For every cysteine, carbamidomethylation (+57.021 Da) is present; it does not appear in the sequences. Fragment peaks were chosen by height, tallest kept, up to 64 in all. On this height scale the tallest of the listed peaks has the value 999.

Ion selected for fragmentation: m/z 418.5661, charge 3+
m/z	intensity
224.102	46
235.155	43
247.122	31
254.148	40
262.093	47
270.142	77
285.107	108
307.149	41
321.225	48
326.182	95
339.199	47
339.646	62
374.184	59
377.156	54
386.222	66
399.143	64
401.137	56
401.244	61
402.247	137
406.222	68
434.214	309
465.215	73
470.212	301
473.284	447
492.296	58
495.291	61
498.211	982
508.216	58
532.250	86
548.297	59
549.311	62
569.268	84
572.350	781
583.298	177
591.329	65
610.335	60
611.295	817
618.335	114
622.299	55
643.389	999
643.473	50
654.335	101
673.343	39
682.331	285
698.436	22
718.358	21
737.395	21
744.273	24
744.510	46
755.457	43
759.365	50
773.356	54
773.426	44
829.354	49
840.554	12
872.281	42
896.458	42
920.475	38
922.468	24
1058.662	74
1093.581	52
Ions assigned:
402.247 → y3 +NIR
473.284 → y4 +A
572.350 → y5 +V
643.389 → y6 +A
285.107 → b2 +HM(+15.99)
399.143 → b4 +GG
498.211 → b5 +V
611.295 → b6 +L
682.331 → b7 +A
434.214 → b5-CH4SO
618.335 → b7-CH4SO
583.298 → a6
654.335 → a7
Assignment: HM(+15.99)GGVLAVANIR
Certainty: firm, 99%
Modifications: oxidation on M2
Monoisotopic mass: 1252.6710 Da
Share of listed intensity explained: 66%
Species: Mus musculus
Measured neutral mass: 1252.676 Da
Residues the ladder does not order: H1-M2, N10-R12

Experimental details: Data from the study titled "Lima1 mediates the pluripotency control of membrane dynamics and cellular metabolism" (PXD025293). The biological source of the sample is Mus musculus. Conditions of this sample: treatment: proximity-dependent biotinylation of Lima1 interactors; extract: anti-biotin antibody enrichment of biotinylated peptides. Cleavage enzyme: trypsin. Spectra from timsTOF Pro. Note that fragments of known charge are reported as if singly charged.